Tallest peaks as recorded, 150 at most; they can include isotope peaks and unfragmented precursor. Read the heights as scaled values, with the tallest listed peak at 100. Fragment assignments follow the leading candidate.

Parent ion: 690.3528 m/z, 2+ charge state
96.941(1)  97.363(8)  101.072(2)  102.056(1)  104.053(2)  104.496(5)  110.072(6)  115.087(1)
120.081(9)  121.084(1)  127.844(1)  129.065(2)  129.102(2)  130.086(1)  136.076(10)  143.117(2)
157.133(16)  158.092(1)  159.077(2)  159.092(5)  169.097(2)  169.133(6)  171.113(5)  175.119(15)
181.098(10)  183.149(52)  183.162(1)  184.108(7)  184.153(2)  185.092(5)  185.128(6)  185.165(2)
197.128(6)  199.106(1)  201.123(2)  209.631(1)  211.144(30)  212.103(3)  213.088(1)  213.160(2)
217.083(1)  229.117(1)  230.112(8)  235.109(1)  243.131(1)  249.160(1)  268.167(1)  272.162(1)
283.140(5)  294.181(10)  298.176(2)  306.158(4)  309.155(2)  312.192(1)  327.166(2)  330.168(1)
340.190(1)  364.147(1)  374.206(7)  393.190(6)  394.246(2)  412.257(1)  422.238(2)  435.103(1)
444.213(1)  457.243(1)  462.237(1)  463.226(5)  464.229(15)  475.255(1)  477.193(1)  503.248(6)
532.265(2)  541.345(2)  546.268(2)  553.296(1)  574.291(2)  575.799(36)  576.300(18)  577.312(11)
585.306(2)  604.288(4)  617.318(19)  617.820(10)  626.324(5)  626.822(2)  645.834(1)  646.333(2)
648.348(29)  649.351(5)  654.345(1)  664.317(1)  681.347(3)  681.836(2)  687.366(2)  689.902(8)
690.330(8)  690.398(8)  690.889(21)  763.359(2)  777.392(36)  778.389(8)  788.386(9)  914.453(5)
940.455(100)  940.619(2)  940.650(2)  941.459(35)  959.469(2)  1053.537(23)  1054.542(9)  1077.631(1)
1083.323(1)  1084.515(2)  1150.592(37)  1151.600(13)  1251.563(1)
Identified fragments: 175.119 [y1], 306.158 [y2], 393.190 [y3], 464.229 [y4], 577.312 [y5], 648.348 [y6], 777.392 [y7], 940.455 [y8], 1053.537 [y9], 1150.592 [y10], 575.799 [y10++], 626.324 [y11++], 129.065 [b2], 230.112 [b3], 327.166 [b4], 158.092 [y1-NH3], 617.318 [y11-H2O++], 645.834 [y12-H2O++], 212.103 [b3-H2O], 309.155 [b4-H2O], 422.238 [b5-H2O], 585.306 [b6-H2O], 101.072 [a2], 681.347 [prec-H2O++], 681.836 [prec-NH3++], 157.133 [internal AL-CO], 159.077 [internal GT], 171.113 [internal TP-CO], 181.098 [internal TP-H2O], 183.149 [internal PI-CO], 185.128 [internal AL], 199.106 [internal TP], 211.144 [internal PI], 272.162 [internal LAS], 294.181 [internal TPI-H2O], 312.192 [internal TPI], 364.147 [internal YEA], 374.206 [internal PIY], 475.255 [internal TPIY], 503.248 [internal PIYE], 687.366 [internal PIYEAL], 102.056 [Imm-E], 104.053 [Imm-M], 136.076 [Imm-Y], 184.153 [internal PI-CO isotope], 576.300 [y10++ isotope], 617.820 [y11-H2O++ isotope], 626.822 [y11++ isotope], 646.333 [y12-H2O++ isotope], 649.351 [y6 isotope], 778.389 [y7 isotope], 941.459 [y8 isotope], 1054.542 [y9 isotope], 1151.600 [y10 isotope]
Peptide call: AGTPIYEALASMR
Estimated probability: 99%
Other possibilities: -
Mods: none
Calculated mass: 1378.6915 Da
Share of listed intensity explained: 77%
Cleavages seen: 11 of 12
Precursor neutral mass: 1378.691 Da

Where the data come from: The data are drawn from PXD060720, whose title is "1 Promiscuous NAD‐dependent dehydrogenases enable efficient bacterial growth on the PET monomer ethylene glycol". This one is from Paracoccus denitrificans SD1. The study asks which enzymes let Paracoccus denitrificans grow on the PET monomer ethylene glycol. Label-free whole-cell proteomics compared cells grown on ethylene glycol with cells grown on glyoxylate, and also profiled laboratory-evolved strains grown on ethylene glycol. Experimental condition: material: cells. Enzymatic digestion was performed using trypsin. Setup: Orbitrap Exploris 480, HCD.